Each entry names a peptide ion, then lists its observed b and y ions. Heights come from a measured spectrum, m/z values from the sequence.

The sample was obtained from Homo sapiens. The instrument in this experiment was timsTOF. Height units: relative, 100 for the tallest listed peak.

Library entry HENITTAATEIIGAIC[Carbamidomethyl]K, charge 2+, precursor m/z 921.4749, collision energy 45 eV
267.109 / 58.3 [b2]
307.143 / 65.0 [y2]
381.152 / 97.1 [b3]
420.228 / 52.4 [y3]
491.265 / 65.0 [y4]
548.286 / 64.1 [y5]
661.370 / 24.3 [y6]
696.331 / 53.4 [b6]
767.368 / 90.3 [b7]
774.454 / 100.0 [y7]
838.405 / 37.9 [b8]
939.453 / 44.7 [b9]
1068.496 / 62.2 [b10]
1075.582 / 52.4 [y10]
1181.580 / 50.5 [b11]
1247.666 / 43.7 [y12]
1348.714 / 18.4 [y13]

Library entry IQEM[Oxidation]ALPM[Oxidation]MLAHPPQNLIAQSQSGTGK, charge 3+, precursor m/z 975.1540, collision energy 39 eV
204.134 / 46.8 [y2]
242.150 / 77.4 [b2]
362.203 / 37.9 [y4]
449.235 / 34.7 [y5]
518.228 / 62.9 [b4]
577.294 / 69.3 [y6]
664.326 / 60.5 [y7]
763.402 / 51.6 [y15^2]
792.385 / 7.3 [y8]
799.402 / 16.1 [b7]
863.422 / 69.3 [y9]
974.478 / 100.0 [b17^2]
976.506 / 23.4 [y10]
1168.099 / 37.9 [y22^2]
1203.633 / 36.3 [y12]
1525.797 / 21.8 [y15]

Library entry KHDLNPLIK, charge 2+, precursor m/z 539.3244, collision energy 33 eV
266.161 / 27.9 [b2]
381.188 / 30.5 [b3]
470.334 / 100.0 [y4]
494.272 / 54.6 [b4]
584.377 / 27.5 [y5]
608.315 / 24.4 [b5]
697.461 / 25.6 [y6]
705.368 / 26.7 [b6]
812.488 / 80.2 [y7]
818.452 / 17.6 [b7]
931.536 / 23.7 [b8]
949.547 / 8.0 [y8]

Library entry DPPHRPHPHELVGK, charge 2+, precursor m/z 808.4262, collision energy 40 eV
416.287 / 26.5 [y4]
545.329 / 30.9 [y5]
603.300 / 39.7 [b5]
779.441 / 70.6 [y7]
837.411 / 100.0 [b7]
1013.553 / 14.7 [y9]
1313.650 / 57.4 [b11]

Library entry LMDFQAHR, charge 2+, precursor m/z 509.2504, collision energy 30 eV
245.132 / 41.1 [b2]
312.178 / 40.3 [y2]
360.159 / 22.1 [b3]
383.215 / 39.0 [y3]
511.274 / 31.2 [y4]
658.342 / 36.8 [y5]
773.369 / 100.0 [y6]
904.409 / 42.4 [y7]

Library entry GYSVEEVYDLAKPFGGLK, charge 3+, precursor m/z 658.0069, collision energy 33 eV
618.361 / 18.4 [y6]
654.372 / 29.6 [y12^2]
718.893 / 44.1 [y13^2]
746.456 / 41.9 [y7]
783.414 / 100.0 [y14^2]
817.493 / 27.9 [y8]
876.464 / 53.6 [y16^2]
930.577 / 6.1 [y9]
1045.604 / 21.8 [y10]
1208.667 / 6.7 [y11]

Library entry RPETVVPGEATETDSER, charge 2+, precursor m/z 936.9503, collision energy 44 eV
254.161 / 100.0 [b2]
383.204 / 43.9 [b3]
682.388 / 26.4 [b6]
837.358 / 23.2 [y7]
908.396 / 14.2 [y8]
1191.512 / 14.8 [y11]

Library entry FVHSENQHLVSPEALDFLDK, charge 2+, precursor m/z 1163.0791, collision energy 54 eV
262.140 / 33.8 [y2]
375.224 / 80.4 [y3]
471.235 / 100.0 [b4]
522.292 / 23.6 [y4]
600.278 / 77.7 [b5]
637.319 / 28.4 [y5]
714.321 / 38.5 [b6]
750.403 / 71.6 [y6]
821.440 / 37.8 [y7]
842.379 / 48.7 [b7]
950.483 / 6.8 [y8]
979.438 / 45.3 [b8]
1092.522 / 32.4 [b9]
1134.568 / 16.2 [y10]
1191.591 / 33.1 [b10]
1233.636 / 23.6 [y11]
1278.623 / 42.6 [b11]

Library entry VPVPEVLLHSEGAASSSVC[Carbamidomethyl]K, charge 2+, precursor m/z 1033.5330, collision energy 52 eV
307.143 / 47.9 [y2]
406.212 / 100.0 [y3]
580.276 / 88.3 [y5]
667.308 / 58.5 [y6]
847.529 / 84.0 [b8]
866.404 / 91.5 [y9]
1082.478 / 20.2 [y11]
1328.721 / 48.9 [b13]